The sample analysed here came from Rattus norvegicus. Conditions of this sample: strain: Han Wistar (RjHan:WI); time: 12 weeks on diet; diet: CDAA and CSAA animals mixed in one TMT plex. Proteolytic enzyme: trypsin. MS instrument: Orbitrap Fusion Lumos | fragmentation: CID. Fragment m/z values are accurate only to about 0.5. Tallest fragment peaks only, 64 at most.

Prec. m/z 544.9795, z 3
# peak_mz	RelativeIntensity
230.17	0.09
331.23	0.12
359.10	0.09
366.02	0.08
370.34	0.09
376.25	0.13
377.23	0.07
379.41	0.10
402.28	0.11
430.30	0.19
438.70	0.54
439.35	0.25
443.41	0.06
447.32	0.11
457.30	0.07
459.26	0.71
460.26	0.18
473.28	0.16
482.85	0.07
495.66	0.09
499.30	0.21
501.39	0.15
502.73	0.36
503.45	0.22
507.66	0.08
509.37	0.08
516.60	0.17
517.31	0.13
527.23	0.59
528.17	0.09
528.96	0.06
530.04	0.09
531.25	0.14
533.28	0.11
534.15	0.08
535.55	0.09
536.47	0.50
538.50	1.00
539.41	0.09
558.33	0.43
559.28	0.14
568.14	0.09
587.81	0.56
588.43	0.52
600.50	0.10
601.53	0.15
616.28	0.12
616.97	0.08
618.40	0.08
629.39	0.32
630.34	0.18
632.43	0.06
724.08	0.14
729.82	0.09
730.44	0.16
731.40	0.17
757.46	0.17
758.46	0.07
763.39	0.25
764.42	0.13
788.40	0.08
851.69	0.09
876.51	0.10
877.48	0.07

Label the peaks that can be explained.
402.28: y3 +NIR; 459.26: y4 +G; 230.17: y4++; 558.33: y5 +V; 629.39: y6 +A; 757.46: y7 +Q; 379.41: y7++; 517.31: y9++ +YL; 763.39: b5; 876.51: b6 +L; 438.70: b6++; 502.73: b7++ +Q; 538.50: b8++ +A; 587.81: b9++ +V; 616.28: b10++ +G; 729.82: b12++ +NI; 443.41: a3; 460.26: y4 13C; 559.28: y5 13C; 758.46: y7 13C; 764.42: b5 13C; 877.48: b6 13C

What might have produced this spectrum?
(tmt)-LGAEYLQAVGNIR (confidence 0.99)